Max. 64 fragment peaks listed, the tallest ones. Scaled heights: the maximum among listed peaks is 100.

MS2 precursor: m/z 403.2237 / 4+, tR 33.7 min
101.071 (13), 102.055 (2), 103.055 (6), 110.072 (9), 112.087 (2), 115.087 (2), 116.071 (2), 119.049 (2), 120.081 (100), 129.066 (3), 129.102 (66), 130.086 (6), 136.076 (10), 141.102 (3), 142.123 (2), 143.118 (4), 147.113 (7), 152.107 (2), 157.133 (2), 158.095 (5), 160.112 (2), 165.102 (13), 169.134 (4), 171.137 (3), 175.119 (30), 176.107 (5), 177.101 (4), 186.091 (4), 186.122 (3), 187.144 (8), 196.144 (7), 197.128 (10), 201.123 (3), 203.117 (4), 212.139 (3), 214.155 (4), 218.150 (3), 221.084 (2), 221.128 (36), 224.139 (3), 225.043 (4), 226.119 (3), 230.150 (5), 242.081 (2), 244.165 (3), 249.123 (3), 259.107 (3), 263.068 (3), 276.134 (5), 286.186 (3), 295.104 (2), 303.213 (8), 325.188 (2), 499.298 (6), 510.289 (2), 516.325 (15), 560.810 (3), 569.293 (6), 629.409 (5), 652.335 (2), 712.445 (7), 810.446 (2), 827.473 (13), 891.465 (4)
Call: TFQLTKDM[Oxidation]INVKR 99%
PTMs: oxidation on M8
Formula: C70H120N20O21S
Share of listed intensity explained: 53%
Bonds covered: 8 of 12
Observed mass: 1608.866 Da
Fragment ions: immonium Q (101.071) | immonium R-NH3 (112.087) | immonium F (120.081) | y1-NH3 (158.095) | y1 (175.119) | int TK-H2O (212.139) | a2 (221.128) | int TK (230.150) | b2 (249.123) | int DM[Oxidation] (263.068) | int FQ (276.134) | y2-NH3 (286.186) | y2 (303.213) | y4-NH3 (499.298) | y8^2 (510.289) | y4 (516.325) | y9^2 (560.810) | y5 (629.409) | y6-CH4SO (712.445) | y7-CH4SO (827.473) | y7 (891.465)

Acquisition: Organism(s): Homo sapiens. Conditions of this sample: strain: HUVEC (primary human umbilical vein endothelial cells); material: endothelial cells; extract: cytoplasmic protein fraction; treatment: untreated control; method: Q Exactive, data-dependent acquisition, label-free. enzyme=trypsin. How were the ions fragmented? By HCD.